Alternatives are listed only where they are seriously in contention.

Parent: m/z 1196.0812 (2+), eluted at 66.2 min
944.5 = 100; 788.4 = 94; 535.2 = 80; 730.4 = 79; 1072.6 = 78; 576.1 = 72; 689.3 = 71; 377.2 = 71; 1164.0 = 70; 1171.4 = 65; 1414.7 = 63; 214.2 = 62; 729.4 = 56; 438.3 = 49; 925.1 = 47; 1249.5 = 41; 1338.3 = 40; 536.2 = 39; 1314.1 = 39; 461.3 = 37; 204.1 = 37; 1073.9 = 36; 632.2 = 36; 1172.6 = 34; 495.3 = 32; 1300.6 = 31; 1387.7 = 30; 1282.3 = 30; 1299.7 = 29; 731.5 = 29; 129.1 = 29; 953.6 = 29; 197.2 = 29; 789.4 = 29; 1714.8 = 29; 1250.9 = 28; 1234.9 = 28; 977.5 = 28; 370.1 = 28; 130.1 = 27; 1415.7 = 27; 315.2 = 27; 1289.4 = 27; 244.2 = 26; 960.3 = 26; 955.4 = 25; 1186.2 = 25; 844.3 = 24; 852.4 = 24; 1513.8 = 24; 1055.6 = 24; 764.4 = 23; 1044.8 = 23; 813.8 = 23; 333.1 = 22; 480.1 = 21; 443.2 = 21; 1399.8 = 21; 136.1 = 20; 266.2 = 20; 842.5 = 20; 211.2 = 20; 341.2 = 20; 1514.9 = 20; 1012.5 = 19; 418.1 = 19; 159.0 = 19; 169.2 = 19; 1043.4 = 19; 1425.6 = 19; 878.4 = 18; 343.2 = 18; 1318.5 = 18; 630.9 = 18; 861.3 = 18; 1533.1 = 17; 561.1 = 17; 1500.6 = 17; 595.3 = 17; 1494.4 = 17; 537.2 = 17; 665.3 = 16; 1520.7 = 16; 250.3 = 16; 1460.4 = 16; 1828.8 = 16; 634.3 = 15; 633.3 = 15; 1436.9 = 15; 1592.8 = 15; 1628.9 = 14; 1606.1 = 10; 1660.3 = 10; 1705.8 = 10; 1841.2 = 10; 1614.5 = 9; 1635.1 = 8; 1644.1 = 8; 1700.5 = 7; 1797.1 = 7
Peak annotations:
944.5 → y9
788.4 → y7
535.2 → a4
1072.6 → y10
576.1 → y5
689.3 → y6
377.2 → b3
1171.4 → y11
1414.7 → y13
214.2 → b2
461.3 → y4
204.1 → y2
1172.6 → y11 M+1
1300.6 → y12
129.1 → y1-H2O
789.4 → y7 M+1
1714.8 → y16
977.5 → b8
1415.7 → y13 M+1
315.2 → y3-H2O
960.3 → b8-NH3
1513.8 → y14
764.4 → b6
333.1 → y3
443.2 → y4-H2O
136.1 → Imm-Y
1514.9 → y14 M+1
159.0 → Imm-W
878.4 → b7
861.3 → b7-NH3
1828.8 → y17
Candidates, best first:
  VNYWNSNVNEVQGVVIDQEGK: very strong
Mods: none; Cleavages seen: 17 of 20; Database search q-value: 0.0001; From protein: Oxysterol-binding protein-related protein 6 (Osbpl6, Q8BXR9); Protein positions: 793-813; Protein's organism: Mus musculus; Observed mass: 2390.148 Da

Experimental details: The sample comes from Mus musculus. Sample details: strain: Swiss; material: brain synaptic membrane fraction; time: postnatal day 15; extract: co-immunoprecipitation, on-bead tryptic digest. Digestion enzyme: trypsin. Instrument used: Orbitrap Fusion. Fragmentation used: HCD. Fragment masses are of low resolution, good to about 0.5 m/z.